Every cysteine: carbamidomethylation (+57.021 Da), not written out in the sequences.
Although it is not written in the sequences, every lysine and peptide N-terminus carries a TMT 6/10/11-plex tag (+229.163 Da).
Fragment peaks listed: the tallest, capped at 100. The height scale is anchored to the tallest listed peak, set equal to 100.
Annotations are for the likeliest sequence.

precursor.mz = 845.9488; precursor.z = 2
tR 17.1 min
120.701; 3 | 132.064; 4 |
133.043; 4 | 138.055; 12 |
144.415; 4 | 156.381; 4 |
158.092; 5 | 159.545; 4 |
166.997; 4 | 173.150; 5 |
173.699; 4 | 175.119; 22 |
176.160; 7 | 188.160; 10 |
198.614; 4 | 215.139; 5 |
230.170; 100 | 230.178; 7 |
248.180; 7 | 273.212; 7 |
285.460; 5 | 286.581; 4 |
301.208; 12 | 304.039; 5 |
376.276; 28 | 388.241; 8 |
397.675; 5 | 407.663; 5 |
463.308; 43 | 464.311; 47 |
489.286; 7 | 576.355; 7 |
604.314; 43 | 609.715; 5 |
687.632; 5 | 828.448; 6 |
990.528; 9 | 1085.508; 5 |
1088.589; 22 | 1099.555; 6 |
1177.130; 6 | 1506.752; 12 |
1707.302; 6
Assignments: 230.170 [cleaved tag] | 604.314 [b4+] | 376.276 [y1+] | 301.208 [b1+] | 990.528 [y7+] | 388.241 [b2+] | 576.355 [y3+] | 273.212 [a1+] | 489.286 [b3+]
Putative peptide: ASTDPPTSEAEK (confidence 0.99)
Monoisotopic mass: 1689.8827 Da; Error: +0.2 ppm; Intensity explained: 42%; Backbone bonds with an ion: 7 of 11; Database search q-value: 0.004; From protein: Storkhead box 2 (Stox2, A0A8I5ZTK2); Protein's organism: Rattus norvegicus; Precursor neutral mass: 1689.883 Da

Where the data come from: Derived from Rattus norvegicus. The sample: material: whole brain. Digestion protease: trypsin. Precursors were fragmented using HCD; instrument: Orbitrap Fusion.